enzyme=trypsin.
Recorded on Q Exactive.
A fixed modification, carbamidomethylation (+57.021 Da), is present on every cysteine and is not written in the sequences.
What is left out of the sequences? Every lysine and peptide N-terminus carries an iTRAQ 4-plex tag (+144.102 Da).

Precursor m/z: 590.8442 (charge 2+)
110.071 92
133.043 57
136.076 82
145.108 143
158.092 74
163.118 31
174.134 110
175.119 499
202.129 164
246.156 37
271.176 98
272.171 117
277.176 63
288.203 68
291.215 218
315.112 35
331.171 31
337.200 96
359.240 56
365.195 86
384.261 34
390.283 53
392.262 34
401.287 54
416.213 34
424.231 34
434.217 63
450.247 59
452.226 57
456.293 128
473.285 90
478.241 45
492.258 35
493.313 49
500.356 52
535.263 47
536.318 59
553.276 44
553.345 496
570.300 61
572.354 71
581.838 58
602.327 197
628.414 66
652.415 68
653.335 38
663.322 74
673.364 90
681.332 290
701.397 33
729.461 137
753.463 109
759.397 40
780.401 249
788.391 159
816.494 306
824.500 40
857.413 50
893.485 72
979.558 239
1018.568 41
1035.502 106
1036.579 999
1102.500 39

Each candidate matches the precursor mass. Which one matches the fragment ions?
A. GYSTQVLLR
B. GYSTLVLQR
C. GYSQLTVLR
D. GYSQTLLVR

Chosen: A (GYSTQVLLR). For the b and y ions, the match counts are 15 for A, 9 for B, 9 for C and 9 for D.

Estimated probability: 0.99
Peak annotations:
136.08	imm. Y
145.11	intact tag
158.09	y1-NH3
174.13	a1
175.12	y1
202.13	b1
271.18	y2-NH3
288.20	y2
337.20	a2
365.20	b2
384.26	y3-NH3
401.29	y3
416.21	STQV internal
424.23	a3
434.22	b3-H2O
452.23	b3
500.36	y4
535.26	b4-H2O
553.28	b4
581.84	parent-H2O(2+)
628.41	y5
653.34	a5
663.32	b5-H2O
681.33	b5
729.46	y6
780.40	b6
816.49	y7
893.49	b7
979.56	y8